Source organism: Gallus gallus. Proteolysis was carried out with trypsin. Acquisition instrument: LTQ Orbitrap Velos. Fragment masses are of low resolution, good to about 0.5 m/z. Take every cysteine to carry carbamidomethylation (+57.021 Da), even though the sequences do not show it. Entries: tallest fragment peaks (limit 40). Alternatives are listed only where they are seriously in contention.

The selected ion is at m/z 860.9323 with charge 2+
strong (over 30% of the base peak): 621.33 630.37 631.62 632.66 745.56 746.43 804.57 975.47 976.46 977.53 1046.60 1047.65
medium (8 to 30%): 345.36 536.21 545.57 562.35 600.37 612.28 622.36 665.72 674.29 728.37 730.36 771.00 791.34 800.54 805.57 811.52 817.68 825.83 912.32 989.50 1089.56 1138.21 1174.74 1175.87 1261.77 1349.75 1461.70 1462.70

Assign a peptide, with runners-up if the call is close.
(ac)-ASGSDSKADDLSTAILK
Est. probability: 99%
Alternatives: -

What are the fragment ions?
976.46 → b10
1046.60 → y10
804.57 → y16^2
975.47 → y9
745.56 → y7
1047.65 → y10 isotope
631.62 → y12^2
977.53 → b10 isotope
1089.56 → b11
545.57 → y5 or b11^2
1261.77 → y12
1174.74 → y11
728.37 → b8-18
345.36 → b4
1461.70 → b15

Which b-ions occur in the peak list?
b4, b10, b11 and b15.

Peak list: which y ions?
y7, y9, y10, y11, y12 and y16.